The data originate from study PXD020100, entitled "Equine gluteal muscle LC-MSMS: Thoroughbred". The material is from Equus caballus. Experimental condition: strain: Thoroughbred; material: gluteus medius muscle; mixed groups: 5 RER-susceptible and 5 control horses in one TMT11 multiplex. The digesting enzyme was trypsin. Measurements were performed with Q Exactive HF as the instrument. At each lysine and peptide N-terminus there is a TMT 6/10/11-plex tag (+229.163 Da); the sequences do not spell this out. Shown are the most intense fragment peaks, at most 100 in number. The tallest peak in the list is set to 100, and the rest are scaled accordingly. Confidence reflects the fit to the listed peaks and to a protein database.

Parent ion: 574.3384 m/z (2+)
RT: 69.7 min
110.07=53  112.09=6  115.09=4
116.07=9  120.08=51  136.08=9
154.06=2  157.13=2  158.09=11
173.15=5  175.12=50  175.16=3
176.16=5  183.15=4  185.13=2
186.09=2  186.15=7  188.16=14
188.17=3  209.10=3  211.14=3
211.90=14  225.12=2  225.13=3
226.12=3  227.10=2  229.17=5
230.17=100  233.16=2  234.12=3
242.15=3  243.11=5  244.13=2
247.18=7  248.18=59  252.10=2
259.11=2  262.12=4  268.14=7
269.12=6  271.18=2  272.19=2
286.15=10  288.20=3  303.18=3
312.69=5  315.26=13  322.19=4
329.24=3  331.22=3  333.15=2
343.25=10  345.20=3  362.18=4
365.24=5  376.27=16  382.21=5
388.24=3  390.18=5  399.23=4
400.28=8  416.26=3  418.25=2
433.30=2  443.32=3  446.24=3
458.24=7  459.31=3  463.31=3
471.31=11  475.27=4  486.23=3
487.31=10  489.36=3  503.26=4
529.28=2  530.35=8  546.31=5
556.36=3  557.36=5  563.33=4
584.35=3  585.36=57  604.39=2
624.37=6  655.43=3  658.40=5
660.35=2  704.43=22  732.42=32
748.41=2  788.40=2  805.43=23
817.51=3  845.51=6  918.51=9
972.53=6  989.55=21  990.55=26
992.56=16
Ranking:
1) IGANFLQR (99%)
Chemical formula: C49[13C]4H87N14[15N]O13 | Calculated monoisotopic mass: 1146.6712 Da | Explained intensity: 50% | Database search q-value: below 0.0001 | Protein's organism: Equus caballus | Order taken from the database: none
Ion assignments: 112.09 [R-NH3 immonium] | 120.08 [F immonium] | 158.09 [y(1)-NH3] | 175.12 [y(1)] | 230.17 [tag ion] | 243.11 [int GAN] | 286.15 [y(2)-NH3] | 303.18 [y(2)] | 315.26 [a(1)] | 333.15 [int ANF] | 343.25 [b(1)] | 390.18 [int GANF] | 399.23 [y(3)-NH3] | 400.28 [b(2)] | 416.26 [y(3)] | 443.32 [a(3)] | 471.31 [b(3)] | 503.26 [int NFLQ] | 546.31 [y(4)-NH3] | 557.36 [a(4)] | 563.33 [y(4)] | 585.36 [b(4)] | 660.35 [y(5)-NH3] | 704.43 [a(5)] | 732.42 [b(5)] | 748.41 [y(6)] | 788.40 [y(7)-NH3] | 805.43 [y(7)] | 817.51 [a(6)] | 845.51 [b(6)]